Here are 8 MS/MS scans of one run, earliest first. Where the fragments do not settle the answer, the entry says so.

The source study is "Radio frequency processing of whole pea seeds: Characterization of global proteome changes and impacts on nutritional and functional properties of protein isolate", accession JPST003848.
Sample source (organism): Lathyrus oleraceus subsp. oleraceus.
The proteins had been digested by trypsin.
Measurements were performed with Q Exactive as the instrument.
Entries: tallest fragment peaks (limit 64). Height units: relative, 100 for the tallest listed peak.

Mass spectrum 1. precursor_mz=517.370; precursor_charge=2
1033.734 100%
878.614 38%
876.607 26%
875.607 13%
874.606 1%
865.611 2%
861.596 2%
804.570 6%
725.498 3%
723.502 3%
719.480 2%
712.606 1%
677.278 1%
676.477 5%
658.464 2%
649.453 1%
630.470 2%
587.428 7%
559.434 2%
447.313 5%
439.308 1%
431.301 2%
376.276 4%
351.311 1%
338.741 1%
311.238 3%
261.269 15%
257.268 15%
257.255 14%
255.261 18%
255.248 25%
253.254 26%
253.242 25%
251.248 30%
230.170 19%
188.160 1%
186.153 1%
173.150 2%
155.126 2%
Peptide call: unknown
Precursor neutral mass: 1032.725 Da

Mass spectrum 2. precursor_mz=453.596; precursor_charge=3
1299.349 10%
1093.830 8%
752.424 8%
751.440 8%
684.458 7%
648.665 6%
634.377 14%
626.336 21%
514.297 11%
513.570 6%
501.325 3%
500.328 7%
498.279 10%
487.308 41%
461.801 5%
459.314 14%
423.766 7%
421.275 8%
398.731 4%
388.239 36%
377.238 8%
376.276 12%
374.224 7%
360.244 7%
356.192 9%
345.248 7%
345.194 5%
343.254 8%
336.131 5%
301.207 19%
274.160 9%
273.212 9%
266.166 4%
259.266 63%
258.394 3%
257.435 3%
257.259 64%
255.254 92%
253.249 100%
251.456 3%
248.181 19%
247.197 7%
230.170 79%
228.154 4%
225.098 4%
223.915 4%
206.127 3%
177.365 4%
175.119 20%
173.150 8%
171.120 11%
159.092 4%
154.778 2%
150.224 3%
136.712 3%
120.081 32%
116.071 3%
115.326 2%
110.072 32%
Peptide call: (+229.16)-ASVFVQSHVR (confidence 0.95)
Protein's organism: Pisum sativum
Precursor neutral mass: 1357.766 Da
Peak labels:
1299.349 10% = n/a
1093.830 8% = n/a
752.424 8% = n/a
751.440 8% = n/a
684.458 7% = n/a
648.665 6% = n/a
634.377 14% = b4
626.336 21% = y5
514.297 11% = n/a
513.570 6% = n/a
501.325 3% = n/a
500.328 7% = n/a
498.279 10% = y4
487.308 41% = b3
461.801 5% = n/a
459.314 14% = a3
423.766 7% = n/a
421.275 8% = n/a
398.731 4% = n/a
388.239 36% = b2
377.238 8% = n/a
376.276 12% = n/a
374.224 7% = n/a
360.244 7% = a2
356.192 9% = n/a
345.248 7% = n/a
345.194 5% = n/a
343.254 8% = n/a
336.131 5% = n/a
301.207 19% = b1
274.160 9% = n/a
273.212 9% = a1
266.166 4% = n/a
259.266 63% = n/a
258.394 3% = n/a
257.435 3% = n/a
257.259 64% = n/a
255.254 92% = n/a
253.249 100% = n/a
251.456 3% = n/a
248.181 19% = n/a
247.197 7% = n/a
230.170 79% = cleaved tag
228.154 4% = n/a
225.098 4% = n/a
223.915 4% = n/a
206.127 3% = y3^2
177.365 4% = n/a
175.119 20% = y1
173.150 8% = n/a
171.120 11% = n/a
159.092 4% = n/a
154.778 2% = n/a
150.224 3% = n/a
136.712 3% = n/a
120.081 32% = immonium F
116.071 3% = n/a
115.326 2% = n/a
110.072 32% = immonium H

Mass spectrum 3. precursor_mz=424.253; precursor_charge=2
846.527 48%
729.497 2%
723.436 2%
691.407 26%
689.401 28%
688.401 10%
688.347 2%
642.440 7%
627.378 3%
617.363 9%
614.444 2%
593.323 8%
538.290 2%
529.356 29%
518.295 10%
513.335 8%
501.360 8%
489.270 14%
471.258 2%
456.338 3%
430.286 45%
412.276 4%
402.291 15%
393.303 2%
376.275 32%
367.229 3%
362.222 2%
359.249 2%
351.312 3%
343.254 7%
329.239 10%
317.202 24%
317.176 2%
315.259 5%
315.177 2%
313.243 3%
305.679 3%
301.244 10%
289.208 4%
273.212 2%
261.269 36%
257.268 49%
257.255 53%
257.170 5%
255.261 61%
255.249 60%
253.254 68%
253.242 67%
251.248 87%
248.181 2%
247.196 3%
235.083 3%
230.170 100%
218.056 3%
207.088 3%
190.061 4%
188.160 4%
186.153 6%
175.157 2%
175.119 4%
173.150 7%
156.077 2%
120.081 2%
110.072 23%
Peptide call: none found
Precursor neutral mass: 846.491 Da

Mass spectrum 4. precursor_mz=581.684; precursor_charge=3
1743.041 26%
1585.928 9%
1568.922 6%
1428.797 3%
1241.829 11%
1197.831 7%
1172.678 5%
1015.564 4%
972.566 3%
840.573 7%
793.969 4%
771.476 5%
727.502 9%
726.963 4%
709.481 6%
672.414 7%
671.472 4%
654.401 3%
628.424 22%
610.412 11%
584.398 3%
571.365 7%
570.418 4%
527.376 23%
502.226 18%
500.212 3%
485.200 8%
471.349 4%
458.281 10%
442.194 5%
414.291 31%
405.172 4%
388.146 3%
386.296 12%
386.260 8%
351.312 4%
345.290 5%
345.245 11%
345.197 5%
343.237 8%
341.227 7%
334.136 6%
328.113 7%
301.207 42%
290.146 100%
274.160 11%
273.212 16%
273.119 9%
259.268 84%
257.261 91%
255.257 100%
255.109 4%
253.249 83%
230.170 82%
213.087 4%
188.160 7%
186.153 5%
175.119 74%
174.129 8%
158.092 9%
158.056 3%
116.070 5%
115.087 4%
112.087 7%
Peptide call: (+229.16)-RRLDIK(+229.16)PDDR with an M+1 precursor (confidence 0.35); else (+229.16)-EGVLTSRVTVPSIR (confidence 0.30)
More than one sequence is compatible with the scan.
Precursor neutral mass: 1742.030 Da (M+1 peak)
Peak labels under the best match:
1743.041 26% = n/a
1585.928 9% = n/a
1568.922 6% = n/a
1428.797 3% = n/a
1241.829 11% = n/a
1197.831 7% = n/a
1172.678 5% = n/a
1015.564 4% = n/a
972.566 3% = y6
840.573 7% = n/a
793.969 4% = n/a
771.476 5% = n/a
727.502 9% = n/a
726.963 4% = b8^2
709.481 6% = n/a
672.414 7% = n/a
671.472 4% = n/a
654.401 3% = n/a
628.424 22% = n/a
610.412 11% = n/a
584.398 3% = n/a
571.365 7% = n/a
570.418 4% = n/a
527.376 23% = n/a
502.226 18% = y4
500.212 3% = n/a
485.200 8% = y4-NH3
471.349 4% = n/a
458.281 10% = n/a
442.194 5% = n/a
414.291 31% = n/a
405.172 4% = y3
388.146 3% = y3-NH3
386.296 12% = n/a
386.260 8% = n/a
351.312 4% = n/a
345.290 5% = n/a
345.245 11% = n/a
345.197 5% = n/a
343.237 8% = n/a
341.227 7% = n/a
334.136 6% = n/a
328.113 7% = PDD internal
301.207 42% = n/a
290.146 100% = y2
274.160 11% = n/a
273.212 16% = n/a
273.119 9% = y2-NH3
259.268 84% = n/a
257.261 91% = n/a
255.257 100% = n/a
255.109 4% = n/a
253.249 83% = n/a
230.170 82% = cleaved tag
213.087 4% = n/a
188.160 7% = n/a
186.153 5% = n/a
175.119 74% = y1
174.129 8% = n/a
158.092 9% = y1-NH3
158.056 3% = n/a
116.070 5% = n/a
115.087 4% = n/a
112.087 7% = immonium R-NH3

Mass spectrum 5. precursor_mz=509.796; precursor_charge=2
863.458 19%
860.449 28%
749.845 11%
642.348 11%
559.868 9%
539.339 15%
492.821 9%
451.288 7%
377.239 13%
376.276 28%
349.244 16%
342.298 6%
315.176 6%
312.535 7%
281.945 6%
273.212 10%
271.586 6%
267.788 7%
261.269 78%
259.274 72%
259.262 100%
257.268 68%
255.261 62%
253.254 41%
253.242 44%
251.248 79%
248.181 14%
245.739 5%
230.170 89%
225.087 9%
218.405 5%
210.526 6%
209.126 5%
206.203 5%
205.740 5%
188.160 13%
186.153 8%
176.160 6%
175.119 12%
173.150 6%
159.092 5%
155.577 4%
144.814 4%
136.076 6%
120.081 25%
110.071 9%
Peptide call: no confident match
Precursor neutral mass: 1017.577 Da

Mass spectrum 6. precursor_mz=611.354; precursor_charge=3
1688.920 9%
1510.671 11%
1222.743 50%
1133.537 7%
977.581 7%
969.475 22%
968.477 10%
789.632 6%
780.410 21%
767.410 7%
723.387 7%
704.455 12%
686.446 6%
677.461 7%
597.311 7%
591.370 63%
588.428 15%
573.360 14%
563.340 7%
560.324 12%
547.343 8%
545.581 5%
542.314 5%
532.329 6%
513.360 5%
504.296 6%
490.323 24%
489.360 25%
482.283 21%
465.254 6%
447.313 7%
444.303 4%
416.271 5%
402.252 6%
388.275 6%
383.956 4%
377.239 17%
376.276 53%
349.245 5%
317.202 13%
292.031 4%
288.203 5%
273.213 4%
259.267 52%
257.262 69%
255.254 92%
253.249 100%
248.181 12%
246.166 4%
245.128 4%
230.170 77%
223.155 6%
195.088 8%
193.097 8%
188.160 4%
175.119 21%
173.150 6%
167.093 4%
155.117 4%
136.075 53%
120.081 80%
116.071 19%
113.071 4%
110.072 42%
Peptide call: (+229.16)-SVGSYGMGYLVLK(+229.16) (confidence 0.98)
Protein's organism: Pisum sativum
Precursor neutral mass: 1831.040 Da
Peak labels:
1688.920 9% = n/a
1510.671 11% = n/a
1222.743 50% = n/a
1133.537 7% = n/a
977.581 7% = n/a
969.475 22% = n/a
968.477 10% = b8
789.632 6% = n/a
780.410 21% = b6
767.410 7% = n/a
723.387 7% = b5
704.455 12% = n/a
686.446 6% = n/a
677.461 7% = n/a
597.311 7% = n/a
591.370 63% = n/a
588.428 15% = y3
573.360 14% = n/a
563.340 7% = n/a
560.324 12% = b4
547.343 8% = n/a
545.581 5% = n/a
542.314 5% = b4-H2O
532.329 6% = a4
513.360 5% = n/a
504.296 6% = n/a
490.323 24% = n/a
489.360 25% = y2
482.283 21% = n/a
465.254 6% = n/a
447.313 7% = n/a
444.303 4% = n/a
416.271 5% = b2
402.252 6% = n/a
388.275 6% = a2
383.956 4% = n/a
377.239 17% = n/a
376.276 53% = y1
349.245 5% = n/a
317.202 13% = b1
292.031 4% = n/a
288.203 5% = n/a
273.213 4% = n/a
259.267 52% = n/a
257.262 69% = n/a
255.254 92% = n/a
253.249 100% = n/a
248.181 12% = n/a
246.166 4% = n/a
245.128 4% = n/a
230.170 77% = cleaved tag
223.155 6% = n/a
195.088 8% = n/a
193.097 8% = n/a
188.160 4% = n/a
175.119 21% = n/a
173.150 6% = n/a
167.093 4% = n/a
155.117 4% = n/a
136.075 53% = immonium Y
120.081 80% = n/a
116.071 19% = n/a
113.071 4% = n/a
110.072 42% = n/a

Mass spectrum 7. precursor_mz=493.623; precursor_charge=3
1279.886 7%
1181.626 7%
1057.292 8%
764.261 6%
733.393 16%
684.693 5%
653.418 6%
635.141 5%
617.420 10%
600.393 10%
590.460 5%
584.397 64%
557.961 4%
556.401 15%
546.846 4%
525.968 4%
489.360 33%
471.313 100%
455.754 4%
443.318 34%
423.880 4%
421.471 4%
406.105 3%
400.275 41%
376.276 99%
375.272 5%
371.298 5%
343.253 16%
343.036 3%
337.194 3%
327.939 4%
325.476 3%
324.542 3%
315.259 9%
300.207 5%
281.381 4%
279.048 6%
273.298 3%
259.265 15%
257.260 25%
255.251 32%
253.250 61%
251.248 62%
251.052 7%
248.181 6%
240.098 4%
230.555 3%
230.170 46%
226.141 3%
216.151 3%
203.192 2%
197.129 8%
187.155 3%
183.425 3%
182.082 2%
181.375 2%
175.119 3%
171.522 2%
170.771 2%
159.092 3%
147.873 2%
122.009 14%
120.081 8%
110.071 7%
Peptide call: [+229.1629]-LGALC[+45.9877]EQIK[+229.1629] (confidence 0.80); else [+229.1629]-LGALC[+45.9877]EQLK[+229.1629] (confidence 0.10)
These differ only by I and L, which have the same mass.
Precursor neutral mass: 1477.847 Da
Peak labels under the best match:
1279.886 7% = n/a
1181.626 7% = n/a
1057.292 8% = n/a
764.261 6% = n/a
733.393 16% = b5
684.693 5% = n/a
653.418 6% = n/a
635.141 5% = n/a
617.420 10% = y3
600.393 10% = y3-NH3
590.460 5% = n/a
584.397 64% = b4
557.961 4% = n/a
556.401 15% = a4
546.846 4% = n/a
525.968 4% = n/a
489.360 33% = y2
471.313 100% = b3
455.754 4% = n/a
443.318 34% = a3
423.880 4% = n/a
421.471 4% = n/a
406.105 3% = n/a
400.275 41% = b2
376.276 99% = y1
375.272 5% = n/a
371.298 5% = n/a
343.253 16% = b1
343.036 3% = n/a
337.194 3% = n/a
327.939 4% = n/a
325.476 3% = n/a
324.542 3% = n/a
315.259 9% = a1
300.207 5% = n/a
281.381 4% = n/a
279.048 6% = C[+45.9877]E internal
273.298 3% = n/a
259.265 15% = n/a
257.260 25% = n/a
255.251 32% = n/a
253.250 61% = n/a
251.248 62% = n/a
251.052 7% = C[+45.9877]E-CO internal
248.181 6% = n/a
240.098 4% = n/a
230.555 3% = n/a
230.170 46% = cleaved tag
226.141 3% = n/a
216.151 3% = n/a
203.192 2% = n/a
197.129 8% = n/a
187.155 3% = n/a
183.425 3% = n/a
182.082 2% = n/a
181.375 2% = n/a
175.119 3% = n/a
171.522 2% = n/a
170.771 2% = n/a
159.092 3% = n/a
147.873 2% = n/a
122.009 14% = n/a
120.081 8% = n/a
110.071 7% = n/a

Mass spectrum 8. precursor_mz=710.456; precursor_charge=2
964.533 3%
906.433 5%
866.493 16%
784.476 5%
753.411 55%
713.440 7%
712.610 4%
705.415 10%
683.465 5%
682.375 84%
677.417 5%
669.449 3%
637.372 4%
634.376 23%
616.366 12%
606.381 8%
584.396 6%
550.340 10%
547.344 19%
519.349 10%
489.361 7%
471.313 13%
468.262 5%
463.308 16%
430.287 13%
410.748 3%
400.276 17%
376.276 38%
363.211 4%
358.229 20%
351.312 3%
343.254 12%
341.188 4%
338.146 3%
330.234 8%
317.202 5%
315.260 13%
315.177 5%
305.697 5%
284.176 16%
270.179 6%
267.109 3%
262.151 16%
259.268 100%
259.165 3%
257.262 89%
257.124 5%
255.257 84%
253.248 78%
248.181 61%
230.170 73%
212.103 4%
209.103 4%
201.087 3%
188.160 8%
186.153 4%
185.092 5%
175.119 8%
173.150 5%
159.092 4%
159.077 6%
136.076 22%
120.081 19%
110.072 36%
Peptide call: (+229.16)-QIIEAFLK(+229.16) (confidence 0.90)
Precursor neutral mass: 1418.897 Da
Peak labels:
964.533 3% = n/a
906.433 5% = n/a
866.493 16% = n/a
784.476 5% = b5
753.411 55% = n/a
713.440 7% = b4
712.610 4% = n/a
705.415 10% = n/a
683.465 5% = n/a
682.375 84% = n/a
677.417 5% = n/a
669.449 3% = n/a
637.372 4% = n/a
634.376 23% = n/a
616.366 12% = n/a
606.381 8% = n/a
584.396 6% = b3
550.340 10% = n/a
547.344 19% = n/a
519.349 10% = n/a
489.361 7% = y2
471.313 13% = b2
468.262 5% = n/a
463.308 16% = n/a
430.287 13% = n/a
410.748 3% = n/a
400.276 17% = n/a
376.276 38% = y1
363.211 4% = n/a
358.229 20% = b1
351.312 3% = n/a
343.254 12% = n/a
341.188 4% = n/a
338.146 3% = n/a
330.234 8% = a1
317.202 5% = n/a
315.260 13% = n/a
315.177 5% = n/a
305.697 5% = n/a
284.176 16% = n/a
270.179 6% = n/a
267.109 3% = n/a
262.151 16% = n/a
259.268 100% = n/a
259.165 3% = n/a
257.262 89% = n/a
257.124 5% = n/a
255.257 84% = n/a
253.248 78% = n/a
248.181 61% = n/a
230.170 73% = cleaved tag
212.103 4% = n/a
209.103 4% = n/a
201.087 3% = n/a
188.160 8% = n/a
186.153 4% = n/a
185.092 5% = n/a
175.119 8% = n/a
173.150 5% = n/a
159.092 4% = n/a
159.077 6% = n/a
136.076 22% = n/a
120.081 19% = immonium F
110.072 36% = n/a